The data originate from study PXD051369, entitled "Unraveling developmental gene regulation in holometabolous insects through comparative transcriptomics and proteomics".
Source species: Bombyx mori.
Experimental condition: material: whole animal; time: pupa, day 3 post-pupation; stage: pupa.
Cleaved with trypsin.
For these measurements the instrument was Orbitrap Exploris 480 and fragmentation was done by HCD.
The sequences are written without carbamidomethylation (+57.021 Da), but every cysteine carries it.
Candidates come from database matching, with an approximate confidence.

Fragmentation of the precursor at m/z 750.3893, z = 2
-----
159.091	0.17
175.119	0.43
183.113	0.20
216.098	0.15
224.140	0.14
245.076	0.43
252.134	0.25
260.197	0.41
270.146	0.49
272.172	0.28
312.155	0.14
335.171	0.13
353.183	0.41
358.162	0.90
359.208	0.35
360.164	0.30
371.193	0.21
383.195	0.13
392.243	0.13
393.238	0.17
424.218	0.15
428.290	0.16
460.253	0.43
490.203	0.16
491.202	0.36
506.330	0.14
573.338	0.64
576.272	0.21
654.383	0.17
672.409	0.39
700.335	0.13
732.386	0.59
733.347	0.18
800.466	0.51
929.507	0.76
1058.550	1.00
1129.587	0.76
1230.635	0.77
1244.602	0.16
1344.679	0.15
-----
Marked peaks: 175.119 is y1, 216.098 is int NT, 252.134 is b2-H2O, 270.146 is b2, 272.172 is y2, 353.183 is b3-H2O, 359.208 is y3, 371.193 is b3, 424.218 is b4-H2O, 460.253 is y4, 573.338 is y5, 672.409 is y6, 800.466 is y7, 929.507 is y8, 1058.550 is y9, 1129.587 is y10, 1230.635 is y11, 1344.679 is y12
Ranking:
1. (ac)-LNTAEEQVLTSPR: 0.85
2. other: 0.15
Theoretical neutral mass: 1498.7627 Da
Error: +0.9 ppm
Intensity explained: 60%
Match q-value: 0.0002
Precursor neutral mass: 1498.764 Da